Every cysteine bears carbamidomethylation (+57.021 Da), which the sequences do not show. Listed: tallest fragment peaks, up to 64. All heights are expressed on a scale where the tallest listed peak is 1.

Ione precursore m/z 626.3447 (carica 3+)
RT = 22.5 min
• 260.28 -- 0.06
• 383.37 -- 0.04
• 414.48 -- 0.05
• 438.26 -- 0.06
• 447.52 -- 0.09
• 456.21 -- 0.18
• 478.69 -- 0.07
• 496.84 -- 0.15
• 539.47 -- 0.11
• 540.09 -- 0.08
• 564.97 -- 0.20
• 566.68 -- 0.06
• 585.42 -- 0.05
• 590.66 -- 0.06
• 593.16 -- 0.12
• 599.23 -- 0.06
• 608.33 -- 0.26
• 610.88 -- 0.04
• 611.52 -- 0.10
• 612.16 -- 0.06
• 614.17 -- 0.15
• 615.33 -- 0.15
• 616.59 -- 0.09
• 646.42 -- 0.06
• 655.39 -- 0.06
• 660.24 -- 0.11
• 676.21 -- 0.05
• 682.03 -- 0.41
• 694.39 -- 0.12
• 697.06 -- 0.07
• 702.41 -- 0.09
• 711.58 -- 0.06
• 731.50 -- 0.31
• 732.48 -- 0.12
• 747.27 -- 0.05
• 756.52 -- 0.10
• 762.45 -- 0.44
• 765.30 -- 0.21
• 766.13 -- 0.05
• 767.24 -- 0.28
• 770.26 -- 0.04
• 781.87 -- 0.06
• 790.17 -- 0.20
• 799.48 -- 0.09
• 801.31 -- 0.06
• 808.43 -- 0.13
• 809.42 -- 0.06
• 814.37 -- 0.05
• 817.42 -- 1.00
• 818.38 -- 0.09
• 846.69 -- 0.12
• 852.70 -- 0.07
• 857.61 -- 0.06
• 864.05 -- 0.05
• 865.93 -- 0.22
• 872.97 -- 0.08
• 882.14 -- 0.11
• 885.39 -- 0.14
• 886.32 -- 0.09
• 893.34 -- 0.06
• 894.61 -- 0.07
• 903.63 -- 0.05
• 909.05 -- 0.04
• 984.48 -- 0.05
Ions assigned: y4 (456.21) | y5 (593.16) | y6 (694.39) | y7 (765.30) | y8 (893.34) | y8++ (447.52) | y9++ (496.84) | y14++ (790.17) | y15++ (846.69) | y16++ (903.63) | b6 (655.39) | b7 (770.26) | b8 (885.39) | b9 (984.48) | b16++ (865.93) | b13-H2O++ (702.41) | y7 isotope (766.13) | b8 isotope (886.32)
Best hit: ANIDKLDDVQATHPVIK (almost certain)
Calculated mass: 1876.0054 Da
Precursor mass error: +3.6 ppm
Intensity explained: 26%
Cleavages seen: 12 of 16
Source protein: Lipoprotein (lp_0473, F9UKV7)
Residues: 159-175
Protein's organism: Lactiplantibacillus plantarum
Precursor neutral mass: 1876.012 Da
Residues the ladder does not order: D4-L6, P14-I16

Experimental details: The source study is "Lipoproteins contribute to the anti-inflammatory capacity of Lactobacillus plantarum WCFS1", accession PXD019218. In terms of species, the sample is from Lactiplantibacillus plantarum WCFS1. The sample was digested using trypsin. These are CID spectra acquired on LTQ Orbitrap. Fragment m/z values are accurate only to about 0.5.